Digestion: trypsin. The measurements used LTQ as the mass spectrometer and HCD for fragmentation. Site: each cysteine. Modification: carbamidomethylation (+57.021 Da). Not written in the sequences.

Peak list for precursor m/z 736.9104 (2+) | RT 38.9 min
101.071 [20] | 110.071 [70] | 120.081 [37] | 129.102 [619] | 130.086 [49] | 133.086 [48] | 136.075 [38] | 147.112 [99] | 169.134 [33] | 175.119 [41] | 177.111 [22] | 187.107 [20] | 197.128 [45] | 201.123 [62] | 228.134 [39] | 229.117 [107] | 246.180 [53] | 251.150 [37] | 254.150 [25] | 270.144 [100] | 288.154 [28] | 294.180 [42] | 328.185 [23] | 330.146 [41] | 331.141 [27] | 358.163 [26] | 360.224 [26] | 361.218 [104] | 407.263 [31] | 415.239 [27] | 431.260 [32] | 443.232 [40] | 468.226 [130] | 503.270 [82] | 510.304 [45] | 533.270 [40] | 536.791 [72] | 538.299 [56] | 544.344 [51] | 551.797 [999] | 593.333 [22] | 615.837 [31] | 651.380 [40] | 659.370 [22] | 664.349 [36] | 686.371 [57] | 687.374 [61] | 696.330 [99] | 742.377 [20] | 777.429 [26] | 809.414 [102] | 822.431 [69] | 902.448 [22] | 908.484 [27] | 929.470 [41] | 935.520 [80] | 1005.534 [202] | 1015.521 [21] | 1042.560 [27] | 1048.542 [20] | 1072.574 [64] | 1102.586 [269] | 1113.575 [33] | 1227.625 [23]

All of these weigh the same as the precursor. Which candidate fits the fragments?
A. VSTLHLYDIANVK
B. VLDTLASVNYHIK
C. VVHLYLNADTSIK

Result: A, VSTLHLYDIANVK. Series b and y, matched ions: 19 for A, 3 for B and 2 for C.

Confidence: firm, 99%
Ions assigned: 110.071 [imm H], 129.102 [y1-H2O+], 130.086 [y1-NH3+], 136.075 [imm Y], 147.112 [y1+], 187.107 [b2+], 246.180 [y2+], 270.144 [b3-H2O+], 288.154 [b3+], 360.224 [y3+], 431.260 [y4+], 510.304 [a5+], 536.791 [y9++], 538.299 [b5+], 544.344 [y5+], 593.333 [y10++], 651.380 [b6+], 659.370 [y6+], 687.374 [y12++], 822.431 [y7+], 929.470 [b8+], 935.520 [y8+], 1042.560 [b9+], 1072.574 [y9+], 1227.625 [b11+]